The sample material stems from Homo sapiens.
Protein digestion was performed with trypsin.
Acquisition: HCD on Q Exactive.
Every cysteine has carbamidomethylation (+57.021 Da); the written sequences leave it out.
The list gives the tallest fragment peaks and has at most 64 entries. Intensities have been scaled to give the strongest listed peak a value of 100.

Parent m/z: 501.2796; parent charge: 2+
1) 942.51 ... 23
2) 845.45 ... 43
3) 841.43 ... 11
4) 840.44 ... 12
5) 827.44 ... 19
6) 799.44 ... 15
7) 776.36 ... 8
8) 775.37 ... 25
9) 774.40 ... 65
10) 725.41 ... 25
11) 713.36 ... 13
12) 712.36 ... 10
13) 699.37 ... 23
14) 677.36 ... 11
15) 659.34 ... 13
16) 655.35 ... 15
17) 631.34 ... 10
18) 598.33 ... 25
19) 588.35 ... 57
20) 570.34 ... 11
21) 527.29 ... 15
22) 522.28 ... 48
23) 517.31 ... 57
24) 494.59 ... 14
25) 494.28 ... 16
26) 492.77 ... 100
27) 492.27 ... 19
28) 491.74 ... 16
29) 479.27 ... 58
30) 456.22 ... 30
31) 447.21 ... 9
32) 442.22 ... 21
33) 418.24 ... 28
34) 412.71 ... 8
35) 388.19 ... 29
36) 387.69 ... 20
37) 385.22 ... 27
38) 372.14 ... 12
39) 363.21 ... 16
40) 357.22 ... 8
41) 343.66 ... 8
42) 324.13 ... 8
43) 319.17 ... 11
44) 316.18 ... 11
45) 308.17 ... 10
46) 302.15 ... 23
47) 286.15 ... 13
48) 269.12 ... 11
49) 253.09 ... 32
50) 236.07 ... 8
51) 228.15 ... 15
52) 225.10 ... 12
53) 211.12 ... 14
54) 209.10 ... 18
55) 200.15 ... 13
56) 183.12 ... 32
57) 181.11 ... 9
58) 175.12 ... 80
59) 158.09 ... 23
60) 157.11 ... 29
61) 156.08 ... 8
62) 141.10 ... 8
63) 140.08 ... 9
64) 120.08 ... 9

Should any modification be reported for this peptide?
No, nothing to report.

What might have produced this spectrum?
RAPTTATQR
Certainty: 99%

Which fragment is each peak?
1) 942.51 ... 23 unassigned
2) 845.45 ... 43 y8
3) 841.43 ... 11 unassigned
4) 840.44 ... 12 unassigned
5) 827.44 ... 19 b8
6) 799.44 ... 15 a8
7) 776.36 ... 8 unassigned
8) 775.37 ... 25 unassigned
9) 774.40 ... 65 unassigned
10) 725.41 ... 25 unassigned
11) 713.36 ... 13 unassigned
12) 712.36 ... 10 unassigned
13) 699.37 ... 23 b7
14) 677.36 ... 11 y6
15) 659.34 ... 13 unassigned
16) 655.35 ... 15 unassigned
17) 631.34 ... 10 unassigned
18) 598.33 ... 25 b6
19) 588.35 ... 57 unassigned
20) 570.34 ... 11 a6
21) 527.29 ... 15 b5
22) 522.28 ... 48 unassigned
23) 517.31 ... 57 unassigned
24) 494.59 ... 14 unassigned
25) 494.28 ... 16 unassigned
26) 492.77 ... 100 prec-NH3++
27) 492.27 ... 19 prec-H2O++
28) 491.74 ... 16 unassigned
29) 479.27 ... 58 unassigned
30) 456.22 ... 30 unassigned
31) 447.21 ... 9 unassigned
32) 442.22 ... 21 unassigned
33) 418.24 ... 28 unassigned
34) 412.71 ... 8 unassigned
35) 388.19 ... 29 unassigned
36) 387.69 ... 20 unassigned
37) 385.22 ... 27 unassigned
38) 372.14 ... 12 unassigned
39) 363.21 ... 16 unassigned
40) 357.22 ... 8 unassigned
41) 343.66 ... 8 unassigned
42) 324.13 ... 8 unassigned
43) 319.17 ... 11 unassigned
44) 316.18 ... 11 unassigned
45) 308.17 ... 10 b3-NH3
46) 302.15 ... 23 unassigned
47) 286.15 ... 13 y2-NH3
48) 269.12 ... 11 unassigned
49) 253.09 ... 32 unassigned
50) 236.07 ... 8 unassigned
51) 228.15 ... 15 b2
52) 225.10 ... 12 unassigned
53) 211.12 ... 14 b2-NH3
54) 209.10 ... 18 unassigned
55) 200.15 ... 13 a2
56) 183.12 ... 32 unassigned
57) 181.11 ... 9 unassigned
58) 175.12 ... 80 y1
59) 158.09 ... 23 y1-NH3
60) 157.11 ... 29 y1-H2O
61) 156.08 ... 8 unassigned
62) 141.10 ... 8 unassigned
63) 140.08 ... 9 unassigned
64) 120.08 ... 9 unassigned

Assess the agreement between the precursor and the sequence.
Error in ppm: +3.2 (calculated m/z 501.2780).

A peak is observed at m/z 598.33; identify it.
m/z 598.33 is labelled b6, which refers to the first 6 residues (RAPTTA), charge 1+.